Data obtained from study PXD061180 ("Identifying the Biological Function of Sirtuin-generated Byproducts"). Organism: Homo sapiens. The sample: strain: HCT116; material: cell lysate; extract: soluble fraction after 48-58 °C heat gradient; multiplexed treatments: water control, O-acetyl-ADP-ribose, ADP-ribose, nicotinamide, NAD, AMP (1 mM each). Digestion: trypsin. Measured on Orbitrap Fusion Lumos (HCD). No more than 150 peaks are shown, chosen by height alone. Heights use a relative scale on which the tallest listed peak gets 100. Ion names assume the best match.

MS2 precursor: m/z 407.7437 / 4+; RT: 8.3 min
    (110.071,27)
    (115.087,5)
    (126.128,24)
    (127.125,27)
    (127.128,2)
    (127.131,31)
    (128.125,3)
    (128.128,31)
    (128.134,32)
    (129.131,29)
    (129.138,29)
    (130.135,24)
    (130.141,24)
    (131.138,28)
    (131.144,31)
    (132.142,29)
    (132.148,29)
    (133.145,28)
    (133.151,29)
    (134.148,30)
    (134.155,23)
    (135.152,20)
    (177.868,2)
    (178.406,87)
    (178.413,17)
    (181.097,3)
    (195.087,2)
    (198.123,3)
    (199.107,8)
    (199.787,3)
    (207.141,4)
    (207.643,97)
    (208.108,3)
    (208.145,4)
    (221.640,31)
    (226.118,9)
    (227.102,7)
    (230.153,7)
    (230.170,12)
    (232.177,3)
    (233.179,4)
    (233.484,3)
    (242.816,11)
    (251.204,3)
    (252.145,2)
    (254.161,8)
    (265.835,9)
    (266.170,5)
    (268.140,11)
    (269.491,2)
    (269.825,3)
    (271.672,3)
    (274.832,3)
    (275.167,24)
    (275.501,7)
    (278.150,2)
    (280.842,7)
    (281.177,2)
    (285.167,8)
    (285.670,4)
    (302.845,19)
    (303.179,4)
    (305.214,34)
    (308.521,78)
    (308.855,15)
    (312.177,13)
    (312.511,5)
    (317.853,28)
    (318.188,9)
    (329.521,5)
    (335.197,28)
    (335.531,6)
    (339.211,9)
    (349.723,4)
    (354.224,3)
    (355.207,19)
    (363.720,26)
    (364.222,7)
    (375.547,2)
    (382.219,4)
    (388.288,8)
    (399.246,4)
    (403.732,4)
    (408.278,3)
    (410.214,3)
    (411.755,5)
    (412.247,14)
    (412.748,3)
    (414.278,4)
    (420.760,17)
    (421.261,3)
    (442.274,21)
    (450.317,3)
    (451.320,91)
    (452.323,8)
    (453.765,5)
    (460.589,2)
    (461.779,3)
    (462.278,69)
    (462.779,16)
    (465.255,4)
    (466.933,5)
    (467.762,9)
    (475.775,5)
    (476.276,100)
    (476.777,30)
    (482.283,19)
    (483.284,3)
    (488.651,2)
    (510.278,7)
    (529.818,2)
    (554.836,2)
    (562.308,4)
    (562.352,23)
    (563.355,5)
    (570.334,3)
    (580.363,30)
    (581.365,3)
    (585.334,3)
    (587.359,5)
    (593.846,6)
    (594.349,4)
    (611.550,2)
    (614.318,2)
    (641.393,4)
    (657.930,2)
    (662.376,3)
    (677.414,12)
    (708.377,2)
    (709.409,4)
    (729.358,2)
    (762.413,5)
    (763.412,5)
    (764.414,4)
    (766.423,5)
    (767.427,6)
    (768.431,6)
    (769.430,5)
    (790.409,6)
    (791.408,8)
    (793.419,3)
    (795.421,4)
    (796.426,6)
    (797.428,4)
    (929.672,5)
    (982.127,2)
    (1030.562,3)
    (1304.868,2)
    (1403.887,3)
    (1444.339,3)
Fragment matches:
451.320: y1 +K[TMTpro]
580.363: y2 +E
677.414: y3 +P
339.211: y3++
529.818: y6++ +RPQ
593.846: y7++ +Q
442.274: b1 +[TMTpro]-H
221.640: b1++
570.334: b2 +Q
363.720: b3++ +R
242.816: b3+++
412.247: b4++ +P
275.167: b4+++
476.276: b5++ +Q
317.853: b5+++
562.352: y2-H2O
585.334: y7-NH3++
709.409: b3-NH3
355.207: b3-NH3++
403.732: b4-NH3++
467.762: b5-NH3++
414.278: a1
382.219: int(QRP)
510.278: int(QRPQ)
110.071: imm H
305.214: cleaved tag
126.128: reporter ion
127.125: reporter ion
127.128: reporter ion
127.131: reporter ion
128.125: reporter ion
128.128: reporter ion
128.134: reporter ion
129.131: reporter ion
129.138: reporter ion
130.135: reporter ion
130.141: reporter ion
131.138: reporter ion
131.144: reporter ion
132.142: reporter ion
132.148: reporter ion
133.145: reporter ion
133.151: reporter ion
134.148: reporter ion
134.155: reporter ion
135.152: reporter ion
275.501: b4+++ iso1
318.188: b5+++ iso1
364.222: b3++ iso1
412.748: b4++ iso1
452.323: y1 iso1
476.777: b5++ iso1
563.355: y2-H2O iso1
581.365: y2 iso1
594.349: y7++ iso1
Ranked matches:
1. [TMTpro]-HQRPQPEK[TMTpro] | 0.99
Calculated mass: 1626.9451 Da; Precursor mass error: +0.4 ppm; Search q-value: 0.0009; Species: Homo sapiens